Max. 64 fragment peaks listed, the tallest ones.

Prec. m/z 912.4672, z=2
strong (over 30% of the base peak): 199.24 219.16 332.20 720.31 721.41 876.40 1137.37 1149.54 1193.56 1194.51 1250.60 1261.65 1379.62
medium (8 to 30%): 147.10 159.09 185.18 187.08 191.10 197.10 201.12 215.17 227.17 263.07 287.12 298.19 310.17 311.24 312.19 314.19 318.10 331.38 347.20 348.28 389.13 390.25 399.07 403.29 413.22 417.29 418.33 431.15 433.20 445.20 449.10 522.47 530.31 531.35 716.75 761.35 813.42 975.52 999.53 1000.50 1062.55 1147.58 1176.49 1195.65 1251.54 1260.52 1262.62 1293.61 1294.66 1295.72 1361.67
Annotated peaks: 147.10 y1 | 347.20 y3 | 418.33 y4 | 531.35 y5 | 761.35 y7 | 876.40 y8 | 975.52 y9 | 1062.55 y10 | 1149.54 y11 | 1250.60 y12 | 1379.62 y13 | 219.16 b2 | 332.20 b3 | 445.20 b4 | 1293.61 b12 | 1361.67 y13-H2O | 201.12 b2-H2O | 314.19 b3-H2O | 191.10 a2 | 417.29 a4 | 1251.54 y12+i
Candidate: FALLETSSVDDDLASLK
ID confidence: firm
Other candidates: -
Modifications: none
Calculated monoisotopic mass: 1822.9200 Da
Matched intensity: 38%
Backbone bonds with an ion: 13 of 16
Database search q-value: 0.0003
From protein: Membrane-associated 30 kDa protein, chloroplastic (LOC101257824, A0A3Q7IQI8)
Position in protein: 267-283
Observed mass: 1822.920 Da

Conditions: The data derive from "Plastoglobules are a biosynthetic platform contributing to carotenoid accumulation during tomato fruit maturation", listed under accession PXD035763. The biological material was derived from Solanum lycopersicum. The sample: strain: Micro-Tom; material: fruit plastoglobules. Peptides were produced with trypsin as the protease. Run on Orbitrap Exploris 480. Fragment tolerance: 0.5 m/z.